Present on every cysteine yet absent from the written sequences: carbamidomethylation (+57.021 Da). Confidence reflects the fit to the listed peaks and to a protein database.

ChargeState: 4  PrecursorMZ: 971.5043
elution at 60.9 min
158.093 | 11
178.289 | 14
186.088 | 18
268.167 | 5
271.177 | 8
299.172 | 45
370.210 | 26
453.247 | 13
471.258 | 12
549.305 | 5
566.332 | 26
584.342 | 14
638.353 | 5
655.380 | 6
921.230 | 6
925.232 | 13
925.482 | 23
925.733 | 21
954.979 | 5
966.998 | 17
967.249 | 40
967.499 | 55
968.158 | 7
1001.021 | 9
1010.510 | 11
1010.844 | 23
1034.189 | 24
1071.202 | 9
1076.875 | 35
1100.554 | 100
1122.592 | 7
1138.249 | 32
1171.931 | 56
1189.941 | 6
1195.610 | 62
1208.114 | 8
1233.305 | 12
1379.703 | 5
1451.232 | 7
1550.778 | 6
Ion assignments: 1001.021 (y18++), 1208.114 (y22++), 1379.703 (y25++), 1451.232 (y26++), 1010.510 (y27+++), 1550.778 (y28++), 1034.189 (y28+++), 1076.875 (y29+++), 1100.554 (y30+++), 1138.249 (y31+++), 1171.931 (y32+++), 1195.610 (y33+++), 1233.305 (y34+++), 925.232 (y34++++), 186.088 (b2), 299.172 (b3), 370.210 (b4), 471.258 (b5), 584.342 (b6), 655.380 (b7), 453.247 (b5-H2O), 566.332 (b6-H2O), 638.353 (b7-NH3), 158.093 (a2), 271.177 (a3), 966.998 (precursor-H2O++++), 967.249 (precursor-NH3++++), 925.482 (y34++++ isotope), 925.733 (y34++++ 2nd isotope), 967.499 (precursor-NH3++++ isotope), 1010.844 (y27+++ isotope)
Proposed peptides:
1. NALATIAQAQE[Methyl]E[Methyl]SLGDNKPADDLLNLEGVDRDLAFK - very low, 35%
Measured neutral mass: 3881.988 Da

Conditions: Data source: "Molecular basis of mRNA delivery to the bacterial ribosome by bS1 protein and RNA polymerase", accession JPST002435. The sample is from Escherichia coli. The study examines how the 30S ribosomal subunit is recruited to mRNAs by ribosomal protein bS1 and RNA polymerase, combining cryo-EM, single-molecule fluorescence and whole-cell cross-linking mass spectrometry. These runs are peptide size-exclusion fractions of one cross-linked E. coli sample enriched by RNA polymerase (RpoB) pull-down, each injected once or twice. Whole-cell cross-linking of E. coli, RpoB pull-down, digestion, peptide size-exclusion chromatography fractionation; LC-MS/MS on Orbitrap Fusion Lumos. Conditions of this sample: fraction: peptide SEC fraction 5. The protease here was trypsin. The mass spectrometer used was Orbitrap Fusion Lumos, with HCD as the fragmentation method.